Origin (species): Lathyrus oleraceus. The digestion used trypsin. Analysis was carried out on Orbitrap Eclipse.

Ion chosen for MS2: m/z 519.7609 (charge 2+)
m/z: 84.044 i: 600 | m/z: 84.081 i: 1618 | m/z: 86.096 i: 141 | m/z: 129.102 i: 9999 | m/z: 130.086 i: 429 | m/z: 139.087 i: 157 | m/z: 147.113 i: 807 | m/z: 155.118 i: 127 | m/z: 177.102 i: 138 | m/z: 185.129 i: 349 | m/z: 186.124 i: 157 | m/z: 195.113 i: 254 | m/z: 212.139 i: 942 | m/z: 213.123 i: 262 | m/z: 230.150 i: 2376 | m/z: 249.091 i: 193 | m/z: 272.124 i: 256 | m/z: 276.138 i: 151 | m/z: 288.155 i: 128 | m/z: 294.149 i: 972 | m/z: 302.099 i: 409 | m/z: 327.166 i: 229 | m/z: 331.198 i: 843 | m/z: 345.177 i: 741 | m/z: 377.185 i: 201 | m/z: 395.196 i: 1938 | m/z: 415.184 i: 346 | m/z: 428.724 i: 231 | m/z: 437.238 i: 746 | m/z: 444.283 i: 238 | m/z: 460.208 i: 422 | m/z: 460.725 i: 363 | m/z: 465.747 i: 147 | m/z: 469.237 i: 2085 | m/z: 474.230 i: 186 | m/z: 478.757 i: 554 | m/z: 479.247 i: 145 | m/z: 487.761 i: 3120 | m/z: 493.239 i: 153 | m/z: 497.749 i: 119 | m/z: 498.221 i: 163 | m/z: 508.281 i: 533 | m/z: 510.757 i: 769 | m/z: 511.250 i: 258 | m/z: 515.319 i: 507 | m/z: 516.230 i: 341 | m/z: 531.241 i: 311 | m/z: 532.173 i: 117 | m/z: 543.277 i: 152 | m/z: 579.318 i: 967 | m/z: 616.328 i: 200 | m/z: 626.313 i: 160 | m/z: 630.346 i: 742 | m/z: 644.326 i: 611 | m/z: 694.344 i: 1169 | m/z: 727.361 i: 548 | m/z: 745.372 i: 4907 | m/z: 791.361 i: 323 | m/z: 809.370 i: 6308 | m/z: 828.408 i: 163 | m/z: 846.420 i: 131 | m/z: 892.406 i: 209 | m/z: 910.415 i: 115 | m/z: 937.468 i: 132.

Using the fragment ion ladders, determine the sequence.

A precursor at m/z 519.7609 with charge 2+ means a neutral mass of 1037.507 Da.

From a start of water plus a proton (19.018), the y ions read from the C-terminal end:
y1 147.113: +128.095 = K
y2 294.149: +147.036 = M(+15.99)
y3 395.196: +101.047 = T
y4 508.281: +113.085 = L/I
y5 579.318: +71.037 = A
y6 694.344: +115.026 = D
y7 809.370: +115.026 = D
y8 937.468: +128.098 = K
Intact peptide (MH+) less the final y ion: 101.05 = T

b series, read from the N-terminus, beginning at a proton (1.007):
b2 230.150: +229.143 = a gap (could be K + T, in either order)
b3 345.177: +115.027 = D
b4 460.208: +115.031 = D
b5 531.241: +71.033 = A
b6 644.326: +113.085 = L/I
b7 745.372: +101.046 = T
b8 892.406: +147.034 = M(+15.99)
What remains between the final b ion and the whole peptide (MH+, less water)? 128.10 = K

The spectrum matches TKDDAITM[Oxidation]K, whose calculated mass is 1037.506 Da. Telling L from I takes more than these masses.

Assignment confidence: 99%
Labelled peaks:
m/z 147.113: y1
m/z 294.149: y2
m/z 395.196: y3
m/z 508.281: y4
m/z 579.318: y5
m/z 694.344: y6
m/z 809.370: y7
m/z 937.468: y8
m/z 469.237: y8^2
m/z 230.150: b2
m/z 345.177: b3
m/z 460.208: b4
m/z 531.241: b5
m/z 644.326: b6
m/z 745.372: b7
m/z 892.406: b8
m/z 129.102: y1-H2O
m/z 130.086: y1-NH3
m/z 276.138: y2-H2O
m/z 331.198: y3-CH4SO
m/z 377.185: y3-H2O
m/z 444.283: y4-CH4SO
m/z 515.319: y5-CH4SO
m/z 630.346: y6-CH4SO
m/z 791.361: y7-H2O
m/z 437.238: y8-CH4SO^2
m/z 460.725: y8-NH3^2
m/z 212.139: b2-H2O
m/z 213.123: b2-NH3
m/z 327.166: b3-H2O
m/z 626.313: b6-H2O
m/z 727.361: b7-H2O
m/z 828.408: b8-CH4SO
m/z 616.328: a6
m/z 487.761: p-CH4SO^2
m/z 510.757: p-H2O^2
m/z 511.250: p-NH3^2
m/z 185.129: internal-AI
m/z 249.091: internal-TM[Oxidation]
m/z 302.099: internal-DDA
m/z 415.184: internal-DDAI
m/z 84.081: imm. K-NH3
m/z 86.096: imm. L/I